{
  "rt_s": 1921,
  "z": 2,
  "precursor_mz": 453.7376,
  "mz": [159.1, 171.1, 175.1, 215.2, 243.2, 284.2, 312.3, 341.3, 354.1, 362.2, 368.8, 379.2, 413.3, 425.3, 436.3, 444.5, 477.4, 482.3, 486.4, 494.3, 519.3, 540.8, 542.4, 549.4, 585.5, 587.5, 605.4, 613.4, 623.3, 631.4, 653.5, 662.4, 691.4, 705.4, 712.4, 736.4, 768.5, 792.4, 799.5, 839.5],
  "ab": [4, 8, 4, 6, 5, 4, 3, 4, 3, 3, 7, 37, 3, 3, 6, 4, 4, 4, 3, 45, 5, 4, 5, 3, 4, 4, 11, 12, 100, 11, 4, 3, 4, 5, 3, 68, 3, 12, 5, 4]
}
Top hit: GLIEDFGR - 0.99
Theoretical neutral mass: 905.4607 Da | Error: -0.0 ppm | Share of listed intensity explained: 70% | Neutral mass: 905.461 Da | Order not fixed by the main ion series: F6-G7
Fragment annotation: b2 at 171.1, y1 at 175.1, y2-NH3 at 215.2, b3 at 284.2, y5^2 at 312.3, y3-NH3 at 362.2, y6^2 at 368.8, y3 at 379.2, b4 at 413.3, y7^2 at 425.3, y4 at 494.3, y5-H2O at 605.4, y5 at 623.3, y6 at 736.4

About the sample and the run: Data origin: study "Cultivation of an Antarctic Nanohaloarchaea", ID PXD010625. Experimental condition: run type: fraction series; organism: Candidatus Nanohaloarchaeum antarcticus with Halorubrum lacusprofundi (enrichment co-culture); material: cells (whole cell protein extract); extract: SDS-PAGE gel slice, in-gel trypsin digest; fraction: gel slice 95-175 kDa. The enzyme used for digestion was trypsin. For these measurements the instrument was Orbitrap Fusion Lumos. Low-resolution MS/MS; allow 0.5 m/z on fragment masses.